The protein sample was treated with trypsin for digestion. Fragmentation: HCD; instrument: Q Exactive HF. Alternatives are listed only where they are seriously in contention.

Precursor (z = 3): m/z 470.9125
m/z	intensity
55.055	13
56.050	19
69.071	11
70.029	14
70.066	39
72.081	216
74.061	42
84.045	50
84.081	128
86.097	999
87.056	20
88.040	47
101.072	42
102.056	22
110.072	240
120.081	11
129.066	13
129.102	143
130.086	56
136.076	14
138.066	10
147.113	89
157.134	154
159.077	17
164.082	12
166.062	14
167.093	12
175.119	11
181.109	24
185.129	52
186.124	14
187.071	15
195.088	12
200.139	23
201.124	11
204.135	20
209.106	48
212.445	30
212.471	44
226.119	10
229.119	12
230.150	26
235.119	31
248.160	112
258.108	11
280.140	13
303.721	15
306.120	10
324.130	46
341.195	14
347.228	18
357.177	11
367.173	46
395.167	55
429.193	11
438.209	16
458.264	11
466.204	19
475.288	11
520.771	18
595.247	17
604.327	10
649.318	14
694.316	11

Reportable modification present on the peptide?
No, none.

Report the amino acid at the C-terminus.
Lysine, K.

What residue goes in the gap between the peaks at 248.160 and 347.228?
The residue mass of valine (V) is 99.068, which matches the gap of 99.068.

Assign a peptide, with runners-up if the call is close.
1. LADAHAEVEQVTK	0.99

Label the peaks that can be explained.
immonium V (72.081) | y1^2 (74.061) | immonium E-H2O (84.045) | immonium K-NH3 (84.081) | immonium L/I (86.097) | immonium D (88.040) | immonium Q (101.072) | immonium E (102.056) | immonium H (110.072) | y1-H2O (129.102) | y1-NH3 (130.086) | y1 (147.113) | a2 (157.134) | int. AD-CO (159.077) | b2 (185.129) | int. AD (187.071) | int. VT (201.124) | int. EV (229.119) | y2-H2O (230.150) | y2 (248.160) | int. EQ (258.108) | int. AHA (280.140) | int. DAH (324.130) | y3 (347.228) | int. VEQ (357.177) | int. ADAH (395.167) | y4-NH3 (458.264) | y4 (475.288) | y9^2 (520.771) | y5 (604.327) | y12^2 (649.318)

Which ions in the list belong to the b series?
b2.